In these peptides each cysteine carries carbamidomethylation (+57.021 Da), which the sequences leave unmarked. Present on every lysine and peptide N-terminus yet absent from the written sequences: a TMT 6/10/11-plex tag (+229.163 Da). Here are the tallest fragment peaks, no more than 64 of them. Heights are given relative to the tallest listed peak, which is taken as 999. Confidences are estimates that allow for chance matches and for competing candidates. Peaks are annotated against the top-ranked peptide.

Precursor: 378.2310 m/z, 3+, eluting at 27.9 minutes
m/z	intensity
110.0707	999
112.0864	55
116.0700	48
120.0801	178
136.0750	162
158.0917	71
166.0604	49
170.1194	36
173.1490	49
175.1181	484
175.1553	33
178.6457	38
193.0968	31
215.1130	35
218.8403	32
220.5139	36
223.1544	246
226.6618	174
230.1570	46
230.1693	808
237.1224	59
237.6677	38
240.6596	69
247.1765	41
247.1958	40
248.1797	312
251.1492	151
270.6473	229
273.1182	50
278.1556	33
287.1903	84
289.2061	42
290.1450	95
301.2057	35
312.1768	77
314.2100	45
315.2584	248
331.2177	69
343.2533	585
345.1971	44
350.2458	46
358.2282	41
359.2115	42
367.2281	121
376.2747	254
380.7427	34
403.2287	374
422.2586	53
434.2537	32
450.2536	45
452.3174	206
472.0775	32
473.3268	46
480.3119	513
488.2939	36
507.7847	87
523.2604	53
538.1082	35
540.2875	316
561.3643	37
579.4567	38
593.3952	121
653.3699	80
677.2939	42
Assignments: 175.1181 is y1 +R, 290.1450 is y2 +D, 403.2287 is y3 +I, 540.2875 is y4 +H, 270.6473 is y4 2+, 653.3699 is y5 +I, 343.2533 is b1 +I, 480.3119 is b2 +H, 240.6596 is b2 2+, 593.3952 is b3 +I, 158.0917 is y1-NH3, 273.1182 is y2-NH3, 523.2604 is y4-NH3, 315.2584 is a1, 452.3174 is a2, 223.1544 is internal HI-CO, 251.1492 is internal HI, 110.0707 is imm. H, 112.0864 is imm. R-NH3, 230.1693 is cleaved tag
Leading candidate: IHIHIDR
Conf.: almost certain, 99%
Competing matches: -
Elemental formula: C48[13C]4H86N15[15N]O12
Theoretical neutral mass: 1131.6716 Da
Precursor error: -0.3 ppm
Share of listed intensity explained: 67%
Bond coverage: 6 of 6
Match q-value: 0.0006
Protein: Phospholipid/glycerol acyltransferase domain-containing protein (AGPAT5, A0ABI7VVJ4)
Precursor neutral mass: 1131.671 Da

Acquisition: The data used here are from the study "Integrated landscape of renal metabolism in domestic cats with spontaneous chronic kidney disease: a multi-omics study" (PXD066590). Material from Felis catus was analysed. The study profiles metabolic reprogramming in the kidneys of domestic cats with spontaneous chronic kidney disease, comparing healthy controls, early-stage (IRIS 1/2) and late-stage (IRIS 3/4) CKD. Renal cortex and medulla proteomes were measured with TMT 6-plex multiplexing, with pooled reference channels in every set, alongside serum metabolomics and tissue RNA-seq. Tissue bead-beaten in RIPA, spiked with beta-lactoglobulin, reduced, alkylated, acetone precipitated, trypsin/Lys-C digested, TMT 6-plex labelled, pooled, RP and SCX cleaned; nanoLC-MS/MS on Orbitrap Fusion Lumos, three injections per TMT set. Sample details: material: kidney cortex. The enzyme used for digestion was trypsin. These spectra were measured on Orbitrap Fusion Lumos.